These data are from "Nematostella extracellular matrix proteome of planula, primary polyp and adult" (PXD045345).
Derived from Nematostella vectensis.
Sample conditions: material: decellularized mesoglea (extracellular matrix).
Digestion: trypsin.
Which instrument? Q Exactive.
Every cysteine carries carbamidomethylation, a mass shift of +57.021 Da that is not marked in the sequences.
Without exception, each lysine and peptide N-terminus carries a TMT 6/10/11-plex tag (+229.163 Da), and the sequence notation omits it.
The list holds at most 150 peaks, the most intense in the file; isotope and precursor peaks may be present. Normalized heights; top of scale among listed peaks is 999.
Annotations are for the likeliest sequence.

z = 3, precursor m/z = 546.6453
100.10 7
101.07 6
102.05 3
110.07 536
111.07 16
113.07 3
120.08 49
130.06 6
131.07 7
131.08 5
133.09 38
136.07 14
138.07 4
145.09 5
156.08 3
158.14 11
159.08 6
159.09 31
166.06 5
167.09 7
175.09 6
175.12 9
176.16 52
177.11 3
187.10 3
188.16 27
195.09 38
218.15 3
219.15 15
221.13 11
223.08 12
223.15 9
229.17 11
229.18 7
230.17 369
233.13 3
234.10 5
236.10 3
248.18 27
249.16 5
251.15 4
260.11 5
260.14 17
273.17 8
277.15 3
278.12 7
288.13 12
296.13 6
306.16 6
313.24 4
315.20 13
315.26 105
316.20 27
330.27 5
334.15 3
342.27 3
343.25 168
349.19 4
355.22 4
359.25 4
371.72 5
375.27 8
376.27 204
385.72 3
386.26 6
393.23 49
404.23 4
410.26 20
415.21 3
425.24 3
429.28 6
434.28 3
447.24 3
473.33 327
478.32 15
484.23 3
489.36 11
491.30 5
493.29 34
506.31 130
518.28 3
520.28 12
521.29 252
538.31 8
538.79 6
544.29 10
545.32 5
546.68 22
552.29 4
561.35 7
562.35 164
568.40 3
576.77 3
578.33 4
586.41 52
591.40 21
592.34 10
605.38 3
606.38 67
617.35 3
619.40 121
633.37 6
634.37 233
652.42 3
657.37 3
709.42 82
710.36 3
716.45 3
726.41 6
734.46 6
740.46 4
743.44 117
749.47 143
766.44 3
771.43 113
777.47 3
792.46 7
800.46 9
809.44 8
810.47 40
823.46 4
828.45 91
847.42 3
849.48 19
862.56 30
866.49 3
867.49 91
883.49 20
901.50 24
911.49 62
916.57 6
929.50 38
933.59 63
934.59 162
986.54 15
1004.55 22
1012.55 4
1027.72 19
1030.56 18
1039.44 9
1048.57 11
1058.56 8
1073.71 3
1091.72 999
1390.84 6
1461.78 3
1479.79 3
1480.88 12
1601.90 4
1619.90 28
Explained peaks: imm(Q) = 101.07; imm(H) = 110.07; imm(H) iso1 = 111.07; imm(F) = 120.08; imm(Y) = 136.07; imm(W) = 159.09; intact tag = 230.17; y2-NH3²⁺ = 273.17; HGT-H2O internal = 278.12; HGT internal = 296.13; y3²⁺ = 355.22; y1-NH3 = 359.25; y1 = 376.27; b1 = 393.23; y5-H2O²⁺ = 425.24; a2 = 493.29; b2 = 521.29; b7²⁺ = 538.79; y2 = 562.35; a3 = 606.38; b3-NH3 = 617.35; b3 = 634.37; y3 = 709.42; a4 = 743.44; b4 = 771.43; y4-H2O = 792.46; a5 = 800.46; y4 = 810.47; b5 = 828.45; y5-H2O = 849.48; y5 = 867.49; a6 = 901.50; b6-H2O = 911.49; b6 = 929.50; y6-H2O = 986.54; y6 = 1004.55; b7-H2O = 1058.56
Best candidate: YQLHGTFWK [0.99]
Modifications: only the fixed ones
Monoisotopic mass: 1636.9131 Da
Precursor error: +0.6 ppm
Matched intensity: 47%
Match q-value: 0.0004
Species: Nematostella vectensis
Residues whose order the peaks leave open: none